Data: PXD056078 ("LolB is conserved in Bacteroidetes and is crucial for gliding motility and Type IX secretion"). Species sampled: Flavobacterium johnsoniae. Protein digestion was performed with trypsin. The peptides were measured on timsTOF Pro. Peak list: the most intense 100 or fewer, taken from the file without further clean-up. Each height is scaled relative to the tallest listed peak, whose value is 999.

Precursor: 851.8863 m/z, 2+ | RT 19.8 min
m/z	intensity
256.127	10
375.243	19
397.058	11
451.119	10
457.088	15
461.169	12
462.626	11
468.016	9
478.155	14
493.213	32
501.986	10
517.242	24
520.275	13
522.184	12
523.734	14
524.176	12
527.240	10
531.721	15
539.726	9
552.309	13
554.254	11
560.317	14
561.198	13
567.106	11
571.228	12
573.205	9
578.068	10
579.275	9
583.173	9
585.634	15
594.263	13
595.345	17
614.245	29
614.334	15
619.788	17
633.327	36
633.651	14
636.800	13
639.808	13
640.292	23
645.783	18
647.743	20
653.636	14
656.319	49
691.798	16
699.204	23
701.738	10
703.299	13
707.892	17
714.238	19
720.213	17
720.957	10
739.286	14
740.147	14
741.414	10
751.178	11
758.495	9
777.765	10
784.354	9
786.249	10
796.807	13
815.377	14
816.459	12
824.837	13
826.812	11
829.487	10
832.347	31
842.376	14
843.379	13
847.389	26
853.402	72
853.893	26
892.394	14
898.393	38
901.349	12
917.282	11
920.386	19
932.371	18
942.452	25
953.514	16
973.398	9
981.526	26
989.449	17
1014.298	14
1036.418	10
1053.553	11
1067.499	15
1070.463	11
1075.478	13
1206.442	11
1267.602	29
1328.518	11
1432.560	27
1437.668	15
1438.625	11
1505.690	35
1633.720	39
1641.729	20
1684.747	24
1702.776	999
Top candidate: KFVEENANYDTNMK (prob. 60%)
Fragment ions:
1702.776 precursor
633.327 b5
375.243 b3
1070.463 y9
1328.518 y11